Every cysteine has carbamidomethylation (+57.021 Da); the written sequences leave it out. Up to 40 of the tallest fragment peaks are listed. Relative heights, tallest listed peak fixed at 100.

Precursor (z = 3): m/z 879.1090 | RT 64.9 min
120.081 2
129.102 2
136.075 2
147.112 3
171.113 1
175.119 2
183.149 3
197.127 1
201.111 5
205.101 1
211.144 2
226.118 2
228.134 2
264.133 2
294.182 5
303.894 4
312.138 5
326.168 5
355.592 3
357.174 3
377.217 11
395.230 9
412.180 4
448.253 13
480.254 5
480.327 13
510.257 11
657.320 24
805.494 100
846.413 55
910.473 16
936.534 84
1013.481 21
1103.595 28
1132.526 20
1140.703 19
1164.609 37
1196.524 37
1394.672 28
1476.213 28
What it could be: {"RPLIPLDMPMTEEVQEVFDTFK": 0.90}
Formula: C119H187N27O36S2
Calculated monoisotopic mass: 2634.3073 Da
Error: -0.8 ppm
Share of listed intensity explained: 55%
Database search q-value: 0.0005
Source protein: Phosphoenolpyruvate carboxylase (PPAR00522_LOCUS12890, A0A7S0V0R6)
Protein positions: 190-211
Measured neutral mass: 2634.305 Da
Peak labels:
mz,ion
120.081,immonium F
129.102,y1-H2O
147.112,y1
175.119,b3-H2O^2+
183.149,PL-CO internal
211.144,PL internal
228.134,VQ internal
294.182,y2
326.168,PLD internal
357.174,EVQ internal
377.217,y3-H2O
395.230,y3
480.327,b4
510.257,y4
657.320,y5
805.494,b7
936.534,b8
1013.481,y8
1164.609,b10

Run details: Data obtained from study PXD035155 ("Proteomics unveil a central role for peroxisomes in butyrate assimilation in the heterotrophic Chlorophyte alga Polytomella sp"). The sample was prepared from Polytomella sp. SAG 198.80. Recorded for this sample: strain: SAG 198.80; material: cells; medium: HAP medium with acetate (1 gC/L); time: exponential growth phase. The enzyme used for digestion was trypsin. Instrument used: Q Exactive HF.